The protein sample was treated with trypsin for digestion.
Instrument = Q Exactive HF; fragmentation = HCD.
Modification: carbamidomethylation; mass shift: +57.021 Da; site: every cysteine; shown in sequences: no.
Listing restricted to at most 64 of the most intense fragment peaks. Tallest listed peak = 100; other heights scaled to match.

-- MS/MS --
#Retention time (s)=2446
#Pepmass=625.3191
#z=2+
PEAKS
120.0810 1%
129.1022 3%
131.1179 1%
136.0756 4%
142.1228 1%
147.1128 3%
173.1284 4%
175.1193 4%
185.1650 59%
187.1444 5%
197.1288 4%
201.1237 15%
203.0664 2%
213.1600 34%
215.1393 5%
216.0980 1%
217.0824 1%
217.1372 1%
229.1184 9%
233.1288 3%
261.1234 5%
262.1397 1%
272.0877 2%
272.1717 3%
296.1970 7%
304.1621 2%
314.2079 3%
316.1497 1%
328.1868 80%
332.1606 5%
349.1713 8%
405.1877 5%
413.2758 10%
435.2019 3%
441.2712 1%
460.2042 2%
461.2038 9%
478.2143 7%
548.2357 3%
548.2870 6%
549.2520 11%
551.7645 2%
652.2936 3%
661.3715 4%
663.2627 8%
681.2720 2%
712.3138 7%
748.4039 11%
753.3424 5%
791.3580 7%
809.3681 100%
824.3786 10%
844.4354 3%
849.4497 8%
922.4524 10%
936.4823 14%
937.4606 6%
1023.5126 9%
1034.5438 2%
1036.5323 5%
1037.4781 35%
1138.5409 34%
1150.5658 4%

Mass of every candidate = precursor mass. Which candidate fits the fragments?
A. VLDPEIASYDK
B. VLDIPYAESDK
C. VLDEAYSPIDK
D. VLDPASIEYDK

Answer: B
In terms of matched b and y ions, the counts are 7 for A, 14 for B, 7 for C and 7 for D.

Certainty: 0.99
Assignments:
mz,ion
147.1128,y1
262.1397,y2
349.1713,y3
478.2143,y4
549.2520,y5
712.3138,y6
809.3681,y7
405.1877,y7^2
922.4524,y8
1037.4781,y9
1150.5658,y10
213.1600,b2
328.1868,b3
441.2712,b4
129.1022,y1-18
460.2042,y4-18
791.3580,y7-18
185.1650,a2
413.2758,a4
201.1237,internal LD-28
203.0664,internal SD
217.0824,internal ES
229.1184,internal LD
233.1288,internal PY-28
261.1234,internal PY
332.1606,internal PYA
461.2038,internal PYAE
548.2357,internal PYAES
663.2627,internal PYAESD
136.0756,immonium Y